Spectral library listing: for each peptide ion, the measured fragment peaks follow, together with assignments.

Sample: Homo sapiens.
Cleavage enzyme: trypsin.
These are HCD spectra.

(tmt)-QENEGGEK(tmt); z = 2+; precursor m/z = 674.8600
[
1191.587 : 640
1190.580 : 87
1174.568 : 109
1173.564 : 46
1119.689 : 31
1119.541 : 122
1084.153 : 33
1077.941 : 37
991.485 : 189 = y(7)
973.447 : 158 = b(7)
945.453 : 37 = a(7)
862.442 : 120 = y(6)
844.404 : 45 = b(6)
787.379 : 79 = b(5)
748.404 : 82 = y(5)
730.357 : 125 = b(4)
702.361 : 115 = a(4)
666.346 : 180 = precursor-NH3²⁺
665.855 : 93 = precursor-H2O²⁺
657.871 : 88
639.861 : 72
638.848 : 46
619.358 : 160 = y(4)
601.311 : 82 = b(3)
593.912 : 34
575.896 : 54
562.340 : 67 = y(3)
557.888 : 52
529.948 : 52
505.319 : 57 = y(2)
487.310 : 30 = y(2)-H2O
487.271 : 119 = b(2)
426.637 : 27
421.854 : 28
385.219 : 38
384.075 : 30
376.275 : 182 = y(1)
358.229 : 190 = b(1)
330.233 : 94 = a(1)
284.172 : 80
266.161 : 69
262.603 : 27
252.109 : 116
247.196 : 51
246.682 : 28
239.114 : 60
235.083 : 53
230.170 : 688 = tag ion
227.912 : 68
224.131 : 25
209.638 : 29
207.088 : 138
188.160 : 58
184.688 : 25
175.156 : 49
175.119 : 39
169.785 : 31
158.433 : 33
156.077 : 59
136.076 : 39
110.071 : 1000
]
Est. probability: 0.99

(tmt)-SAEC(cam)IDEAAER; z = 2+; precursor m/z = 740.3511
[
1324.589 : 298
1322.570 : 759
1321.580 : 173
1305.558 : 138
1304.549 : 101
1250.532 : 243
1194.312 : 86
1176.540 : 118 = b(9)
1175.042 : 70
1163.497 : 138 = y(10)
1105.509 : 190 = b(8)
1041.140 : 74
1034.468 : 255 = b(7)
1006.473 : 82 = a(7)
963.424 : 88 = y(8)
946.406 : 80 = y(8)-NH3
932.425 : 74
905.422 : 778 = b(6)
803.392 : 111 = y(7)
790.396 : 144 = b(5)
788.399 : 82
736.338 : 86
723.376 : 70
722.400 : 215
677.314 : 341 = b(4)
649.319 : 82 = a(4)
639.307 : 100
575.280 : 775 = y(5)
557.272 : 108 = y(5)-H2O
517.282 : 238 = b(3)
492.018 : 73
454.233 : 90
446.236 : 434 = y(4)
436.220 : 81
419.193 : 96
393.235 : 80
389.147 : 97 = int(C(cam)ID)
388.241 : 122 = b(2)
376.275 : 123
370.899 : 65
369.141 : 696
360.246 : 94 = a(2)
358.172 : 74 = y(3)-NH3
352.115 : 138
350.894 : 63
341.145 : 86
317.203 : 356 = b(1)
289.208 : 125 = a(1)
272.173 : 83
271.142 : 77
269.125 : 101
259.092 : 98
249.052 : 95
248.181 : 265
245.077 : 164
244.130 : 68
243.135 : 118
241.082 : 117
240.098 : 704
239.915 : 68
232.141 : 84
230.170 : 1000 = tag ion
227.915 : 191
226.120 : 91
215.139 : 113
212.103 : 107
208.232 : 79
197.129 : 170
188.159 : 69
175.119 : 887 = y(1)
173.149 : 72
173.093 : 87
172.030 : 72
158.093 : 176 = y(1)-NH3
156.573 : 71
155.082 : 80
147.113 : 107
136.076 : 274
116.071 : 161
115.037 : 62
112.087 : 150 = imm(R-NH3)
112.039 : 86
111.970 : 76
110.072 : 125
]
Est. probability: 0.99

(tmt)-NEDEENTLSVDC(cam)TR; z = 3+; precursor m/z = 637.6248
[
1765.859 : 81
1431.151 : 76
1044.455 : 173
1043.453 : 111 = b(7)-H2O
961.428 : 385
960.423 : 221
952.436 : 105
886.427 : 540
885.420 : 389
884.424 : 177
851.397 : 286
850.414 : 122 = y(7)
846.365 : 354 = b(5)
842.347 : 132
818.373 : 129 = a(5)
782.462 : 82
775.369 : 280
774.369 : 174
757.357 : 165
752.318 : 1000
737.325 : 606 = y(6)
717.323 : 398 = b(4)
697.343 : 187
696.341 : 129
695.295 : 87
674.318 : 340
650.293 : 156 = y(5)
646.321 : 130
588.282 : 508 = b(3)
578.334 : 105
551.225 : 176 = y(4)
545.277 : 142
535.274 : 97
533.277 : 150
491.299 : 76
488.256 : 102
473.256 : 176 = b(2)
463.308 : 133
457.296 : 148
455.223 : 141
447.313 : 102
436.197 : 232 = y(3)
419.172 : 86 = y(3)-NH3
379.182 : 149
376.275 : 302
371.193 : 166
358.229 : 278
345.197 : 105
344.213 : 149 = b(1)
338.183 : 76
330.235 : 109
319.163 : 76
296.088 : 77
286.105 : 76
284.161 : 149
270.145 : 98
270.108 : 124
263.070 : 102
259.141 : 96 = y(2)-NH3
258.109 : 120
251.103 : 112
249.052 : 224
246.167 : 84
241.082 : 77
240.097 : 119
230.170 : 627 = tag ion
227.918 : 195
227.905 : 82
226.082 : 106
218.061 : 88
217.082 : 202
212.103 : 279
201.124 : 78
201.087 : 87
199.071 : 175
198.087 : 182
189.087 : 188
187.144 : 84
187.071 : 155
181.098 : 87
177.102 : 103
175.119 : 658 = y(1)
173.129 : 178
173.092 : 92
171.077 : 148
159.113 : 84
159.077 : 89
158.092 : 131 = y(1)-NH3
157.061 : 111
156.077 : 81
155.082 : 109
153.066 : 123
147.113 : 115
143.118 : 215
141.066 : 89
136.076 : 326
133.043 : 154 = imm(C(cam))
120.081 : 90
112.087 : 114 = imm(R-NH3)
110.071 : 286
]
Est. probability: 0.99

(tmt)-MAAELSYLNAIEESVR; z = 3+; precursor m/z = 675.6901
[
1882.211 : 50
1557.692 : 42
1499.488 : 45
1413.133 : 49
1030.558 : 55 = y(9)
1006.551 : 124
1005.546 : 118
1004.552 : 73
1003.556 : 59
917.472 : 205 = y(8)
850.878 : 44
832.444 : 270 = b(6)
814.431 : 275 = b(6)-H2O
803.431 : 93 = y(7)
745.413 : 156 = b(5)
743.347 : 63
732.389 : 151 = y(6)
728.455 : 101
727.457 : 93
692.352 : 51
691.354 : 49
673.381 : 47
642.399 : 49
632.326 : 418 = b(4)
619.304 : 120 = y(5)
601.296 : 44 = y(5)-H2O
596.278 : 70
503.285 : 116 = b(3)
490.262 : 56 = y(4)
475.345 : 42
473.300 : 46
463.307 : 55
432.250 : 99 = b(2)
376.276 : 136
361.217 : 73 = b(1)
359.242 : 37
344.969 : 38
343.254 : 70
333.242 : 41
299.174 : 48 = int(LNA)
254.939 : 41
248.181 : 54
243.133 : 52 = int(EL)
230.170 : 229 = tag ion
229.118 : 53
227.910 : 108
223.108 : 63
202.083 : 45
191.134 : 35
187.108 : 44 = int(SV)
186.087 : 44 = int(NA)
183.113 : 59
175.119 : 234 = y(1)
158.093 : 83 = y(1)-NH3
156.933 : 38
147.113 : 64
142.648 : 39
141.102 : 42
136.076 : 1000 = imm(Y)
120.081 : 211
110.071 : 54
]
Est. probability: 0.99

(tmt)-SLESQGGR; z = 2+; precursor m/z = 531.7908
[
905.445 : 1000
904.448 : 295
889.439 : 93
888.452 : 175
887.431 : 163
871.434 : 46 = b(7)-NH3
860.469 : 40
833.407 : 254
831.440 : 132 = b(6)
817.468 : 90
816.466 : 34
814.417 : 42 = b(6)-NH3
789.475 : 57
774.419 : 153 = b(5)
762.426 : 37
756.411 : 42 = b(5)-H2O
746.380 : 109 = y(7)
732.448 : 86
704.401 : 44
687.352 : 56
663.391 : 112
646.362 : 220 = b(4)
633.296 : 105 = y(6)
628.350 : 83 = b(4)-H2O
618.365 : 58 = a(4)
615.282 : 32 = y(6)-H2O
606.330 : 118
588.319 : 86
578.334 : 31
576.356 : 39
574.304 : 39
573.321 : 93
559.330 : 582 = b(3)
523.285 : 147 = precursor-H2O²⁺ M+1
522.785 : 140 = precursor-H2O²⁺
516.785 : 106
510.786 : 31
504.252 : 353 = y(5)
502.283 : 53
501.788 : 89
487.268 : 55
487.225 : 70 = y(5)-NH3
479.282 : 65
473.329 : 51
452.190 : 47
447.311 : 40
430.286 : 275 = b(2)
417.221 : 60 = y(4)
402.291 : 97 = a(2)
400.194 : 65 = y(4)-NH3
376.275 : 129
359.214 : 36
346.199 : 35
345.196 : 31
343.691 : 36
331.219 : 80
327.131 : 34
323.193 : 33
317.202 : 264 = b(1)
303.223 : 36
301.207 : 60
289.208 : 117 = a(1)
289.162 : 97 = y(3)
287.192 : 51
273.212 : 43
272.136 : 161 = y(3)-NH3
248.181 : 175
248.164 : 37
246.181 : 60
243.135 : 38 = int(LE)
240.134 : 31
240.098 : 30
232.141 : 61 = y(2)
230.170 : 947 = tag ion
229.167 : 34
227.914 : 42
216.098 : 77 = int(SQ)
215.114 : 114 = y(2)-NH3
198.087 : 60 = int(SQ-H2O)
188.160 : 96
186.153 : 85
181.061 : 38
176.160 : 67
175.156 : 63
175.119 : 618 = y(1)
173.150 : 74
173.093 : 56
172.108 : 42
158.100 : 42
158.092 : 500 = y(1)-NH3
157.108 : 56 = y(1)-H2O
147.113 : 133
143.118 : 62
136.076 : 56
133.043 : 35
116.071 : 152
115.086 : 113
113.071 : 65
112.087 : 242 = imm(R-NH3)
110.071 : 152
]
Est. probability: 0.99